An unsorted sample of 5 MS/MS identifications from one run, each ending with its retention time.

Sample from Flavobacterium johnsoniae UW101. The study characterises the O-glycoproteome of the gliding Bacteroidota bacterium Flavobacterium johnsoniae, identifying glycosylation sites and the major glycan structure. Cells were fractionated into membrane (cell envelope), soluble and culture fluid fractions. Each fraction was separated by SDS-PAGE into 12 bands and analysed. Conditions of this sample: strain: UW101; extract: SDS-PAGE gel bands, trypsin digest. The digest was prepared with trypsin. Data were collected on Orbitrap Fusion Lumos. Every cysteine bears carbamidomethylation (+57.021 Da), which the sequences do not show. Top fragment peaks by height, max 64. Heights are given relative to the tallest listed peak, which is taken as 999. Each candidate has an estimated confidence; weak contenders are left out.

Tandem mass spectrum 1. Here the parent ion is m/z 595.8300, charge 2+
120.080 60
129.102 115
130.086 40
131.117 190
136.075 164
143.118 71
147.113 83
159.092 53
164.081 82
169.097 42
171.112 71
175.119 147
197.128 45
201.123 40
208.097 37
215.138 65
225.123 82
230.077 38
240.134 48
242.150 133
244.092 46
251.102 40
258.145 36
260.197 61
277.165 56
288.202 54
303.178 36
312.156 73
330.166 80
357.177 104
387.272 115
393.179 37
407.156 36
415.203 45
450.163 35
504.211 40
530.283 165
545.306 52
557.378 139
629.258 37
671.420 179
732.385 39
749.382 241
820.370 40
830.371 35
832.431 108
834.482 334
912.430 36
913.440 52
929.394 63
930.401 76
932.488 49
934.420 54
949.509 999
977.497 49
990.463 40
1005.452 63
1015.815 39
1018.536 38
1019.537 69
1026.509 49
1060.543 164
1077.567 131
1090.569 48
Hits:
* IQDYNGIVIR, 99%
What each peak is:
136.08 → imm(Y)
175.12 → y1
225.12 → b2-NH3
242.15 → b2
244.09 → int(QD)
288.20 → y2
357.18 → b3
387.27 → y3
407.16 → int(QDY)
450.16 → int(DYNG)
530.28 → y9-H2O++
557.38 → y5
671.42 → y6
834.48 → y7
932.49 → y8-NH3
949.51 → y8
1060.54 → y9-NH3
1077.57 → y9
Probably mixed in: VASVTWEQIR/2 at m/z 594.82, with b2 171.11, b3 258.15, y4 545.31, y6 832.43, y8 1018.54
RT: 31.3 min

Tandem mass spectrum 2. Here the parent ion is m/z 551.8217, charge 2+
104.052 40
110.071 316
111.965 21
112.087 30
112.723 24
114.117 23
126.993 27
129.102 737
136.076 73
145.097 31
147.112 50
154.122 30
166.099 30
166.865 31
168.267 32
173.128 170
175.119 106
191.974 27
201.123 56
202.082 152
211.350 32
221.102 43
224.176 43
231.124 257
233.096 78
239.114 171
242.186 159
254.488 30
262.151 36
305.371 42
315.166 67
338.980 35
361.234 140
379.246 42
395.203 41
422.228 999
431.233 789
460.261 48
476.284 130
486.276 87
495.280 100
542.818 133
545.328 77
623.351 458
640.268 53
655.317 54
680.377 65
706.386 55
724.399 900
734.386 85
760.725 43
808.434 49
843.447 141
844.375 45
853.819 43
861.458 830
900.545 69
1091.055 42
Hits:
* LKHTFTISR, 99%
What each peak is:
110.07 → imm(H)
112.09 → imm(R-NH3)
173.13 → int(IS-CO)
175.12 → y1
201.12 → int(IS)
221.10 → int(HT-H2O)
224.18 → b2-H2O
239.11 → int(HT)
242.19 → b2
262.15 → y2
361.23 → b3-H2O
379.25 → b3
422.23 → y7-H2O++
431.23 → y7++
476.28 → y4
486.28 → y8-H2O++
495.28 → y8++
542.82 → parent-H2O++
623.35 → y5
706.39 → y6-H2O
724.40 → y6
843.45 → y7-H2O
861.46 → y7
RT: 21.5 min

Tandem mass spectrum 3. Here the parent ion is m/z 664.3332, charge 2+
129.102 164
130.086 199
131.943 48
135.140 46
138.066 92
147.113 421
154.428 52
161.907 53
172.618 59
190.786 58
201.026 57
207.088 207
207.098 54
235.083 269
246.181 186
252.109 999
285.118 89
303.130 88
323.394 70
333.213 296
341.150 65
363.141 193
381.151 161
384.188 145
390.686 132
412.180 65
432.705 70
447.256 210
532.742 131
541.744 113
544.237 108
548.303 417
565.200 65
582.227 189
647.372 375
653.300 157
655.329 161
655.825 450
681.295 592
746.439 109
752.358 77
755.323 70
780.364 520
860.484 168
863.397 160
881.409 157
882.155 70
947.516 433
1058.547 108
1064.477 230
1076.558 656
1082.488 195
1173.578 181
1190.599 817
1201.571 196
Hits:
* HNESNVVTNSVK, 99%
What each peak is:
129.10 → y1-H2O
130.09 → y1-NH3
147.11 → y1
235.08 → b2-NH3
246.18 → y2
252.11 → b2
285.12 → int(TNS-H2O)
303.13 → int(TNS)
333.21 → y3
341.15 → b6++
363.14 → b3-H2O
381.15 → b3
390.69 → b7++
447.26 → y4
532.74 → b10-H2O++
541.74 → b10++
548.30 → y5
565.20 → b5-NH3
582.23 → b5
647.37 → y6
653.30 → a6
655.33 → parent-H2O++
655.83 → parent-NH3++
681.30 → b6
746.44 → y7
780.36 → b7
860.48 → y8
863.40 → b8-H2O
881.41 → b8
947.52 → y9
1058.55 → y10-H2O
1064.48 → b10-H2O
1076.56 → y10
1082.49 → b10
1173.58 → y11-NH3
1190.60 → y11
RT: 19.7 min

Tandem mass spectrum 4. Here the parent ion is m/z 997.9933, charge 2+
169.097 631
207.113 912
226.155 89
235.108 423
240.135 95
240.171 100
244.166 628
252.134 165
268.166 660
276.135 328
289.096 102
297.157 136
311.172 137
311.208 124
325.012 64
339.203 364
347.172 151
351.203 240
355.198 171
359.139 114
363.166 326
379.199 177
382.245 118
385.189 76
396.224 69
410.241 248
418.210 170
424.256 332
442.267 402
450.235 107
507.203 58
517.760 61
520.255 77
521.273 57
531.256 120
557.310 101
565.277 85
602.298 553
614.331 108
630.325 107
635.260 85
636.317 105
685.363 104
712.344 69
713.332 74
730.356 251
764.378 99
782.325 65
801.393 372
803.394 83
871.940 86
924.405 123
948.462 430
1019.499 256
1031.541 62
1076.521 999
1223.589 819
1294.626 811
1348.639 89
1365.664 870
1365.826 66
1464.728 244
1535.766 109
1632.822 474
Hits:
* SFQPAVAAFGAFAQCPTPK, 99%
What each peak is:
169.10 → int(PA)
207.11 → a2
226.16 → y2-H2O
235.11 → b2
244.17 → y2
268.17 → int(PAV)
276.14 → int(FQ)
289.10 → int(QC)
297.16 → int(QPA)
339.20 → int(PAVA)
347.17 → int(FAQ)
359.14 → int(CPT)
363.17 → b3
396.22 → int(QPAV)
410.24 → int(PAVAA)
418.21 → int(AFAQ)
424.26 → y4-H2O
442.27 → y4
507.20 → int(FAQC)
531.26 → b5
557.31 → int(PAVAAF)
602.30 → y5
630.33 → b6
712.34 → y6-H2O
713.33 → y6-NH3
730.36 → y6
801.39 → y7
871.94 → y17-H2O++
948.46 → y8
1019.50 → y9
1076.52 → y10
1223.59 → y11
1294.63 → y12
1348.64 → y13-NH3
1365.66 → y13
1464.73 → y14
1535.77 → y15
1632.82 → y16
RT: 41.6 min

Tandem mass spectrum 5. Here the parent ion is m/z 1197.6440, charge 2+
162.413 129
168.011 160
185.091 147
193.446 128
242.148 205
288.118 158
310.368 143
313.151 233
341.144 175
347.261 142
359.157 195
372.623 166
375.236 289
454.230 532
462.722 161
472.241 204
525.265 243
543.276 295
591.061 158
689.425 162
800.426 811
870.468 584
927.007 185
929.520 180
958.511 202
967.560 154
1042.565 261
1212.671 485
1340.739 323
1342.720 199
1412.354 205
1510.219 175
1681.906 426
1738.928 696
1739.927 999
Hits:
* ETGALAIGPMLQGLNKPVNDLSR, 99%
What each peak is:
242.15 → int(LQ)
288.12 → b3
341.14 → b4-H2O
359.16 → b4
375.24 → y3
454.23 → b5-H2O
472.24 → b5
525.27 → b6-H2O
543.28 → b6
800.43 → y7
1042.57 → y9
1212.67 → y11
1340.74 → y12
1681.91 → y15
1738.93 → y16
1739.93 → y16 13C
RT: 41.1 min